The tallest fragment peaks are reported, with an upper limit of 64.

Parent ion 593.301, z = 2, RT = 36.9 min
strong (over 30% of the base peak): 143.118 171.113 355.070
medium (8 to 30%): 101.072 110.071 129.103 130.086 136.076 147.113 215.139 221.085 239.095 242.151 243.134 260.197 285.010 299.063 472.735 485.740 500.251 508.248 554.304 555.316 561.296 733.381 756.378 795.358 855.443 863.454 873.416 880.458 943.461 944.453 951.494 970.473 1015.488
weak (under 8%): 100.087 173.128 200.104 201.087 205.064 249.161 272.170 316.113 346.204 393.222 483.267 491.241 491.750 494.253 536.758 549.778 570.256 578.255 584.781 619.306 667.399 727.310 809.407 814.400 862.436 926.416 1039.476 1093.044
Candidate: LEEM(ox)LAHQAK (almost certain)
Modifications: oxidation on M4
Calculated monoisotopic mass: 1184.5860 Da
Intensity explained: 24%
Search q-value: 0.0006
Observed mass: 1184.587 Da
Residues whose order the peaks leave open: E3-M4, Q8-A9
Peak annotations:
mz,ion
101.072,Q immonium
110.071,H immonium
129.103,y1-H2O
130.086,y1-NH3
147.113,y1
215.139,a2
243.134,b2
346.204,y3
483.267,y4
536.758,y9++
554.304,y5
584.781,p-NH3++
667.399,y6
943.461,y8
1039.476,b9
Probable second peptide in the scan: GVVHPHEVDQA/2 at m/z 594.29, with b4 393.222, b7 756.378, y7 795.358, b8 855.443, b9 970.473

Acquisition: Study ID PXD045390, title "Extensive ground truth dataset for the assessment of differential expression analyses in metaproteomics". Digestion: trypsin. Fragment spectra were generated by HCD and measured on Orbitrap Exploris 480.